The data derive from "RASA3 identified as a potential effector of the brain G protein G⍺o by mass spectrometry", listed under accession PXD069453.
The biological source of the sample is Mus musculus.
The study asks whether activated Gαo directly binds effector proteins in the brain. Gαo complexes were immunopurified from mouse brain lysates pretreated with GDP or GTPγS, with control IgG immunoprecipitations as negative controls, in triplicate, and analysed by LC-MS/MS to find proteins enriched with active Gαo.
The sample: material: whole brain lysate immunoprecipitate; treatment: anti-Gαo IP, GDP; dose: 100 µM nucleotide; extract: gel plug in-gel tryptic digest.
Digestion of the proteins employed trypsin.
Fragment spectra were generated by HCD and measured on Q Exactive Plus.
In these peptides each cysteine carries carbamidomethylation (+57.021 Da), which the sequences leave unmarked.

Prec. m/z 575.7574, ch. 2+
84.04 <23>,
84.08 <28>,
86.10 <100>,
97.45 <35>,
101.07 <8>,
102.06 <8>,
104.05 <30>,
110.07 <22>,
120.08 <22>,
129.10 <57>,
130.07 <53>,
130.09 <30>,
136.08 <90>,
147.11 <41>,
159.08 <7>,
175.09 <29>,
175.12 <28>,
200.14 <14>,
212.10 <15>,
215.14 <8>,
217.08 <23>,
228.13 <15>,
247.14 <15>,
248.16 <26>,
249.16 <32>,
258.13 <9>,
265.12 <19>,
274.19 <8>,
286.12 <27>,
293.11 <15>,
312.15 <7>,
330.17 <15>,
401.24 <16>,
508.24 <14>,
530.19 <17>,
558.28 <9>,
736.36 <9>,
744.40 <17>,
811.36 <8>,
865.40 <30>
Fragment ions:
  147.11 y1 +K
  248.16 y2 +T
  508.24 y4 +EM
  736.36 y6 +DI
  865.40 y7 +E
  286.12 b2 +[Delta:H(2)C(2)]-MQ
  530.19 b4 +ED
  129.10 y1-H2O
  130.09 y1-NH3
  130.07 a1
  258.13 a2
  84.04 Imm-E-H2O
  84.08 Imm-K-NH3
  86.10 Imm-L/I
  101.07 Imm-Q
  102.06 Imm-E
  104.05 Imm-M
Candidate sequences:
  [Delta:H(2)C(2)]-MQEDIEMTK - strong, 90%
Monoisotopic mass: 1149.5046 Da
Precursor error: -3.8 ppm
Share of listed intensity explained: 52%
Backbone bonds with an ion: 6 of 8
Neutral mass: 1149.500 Da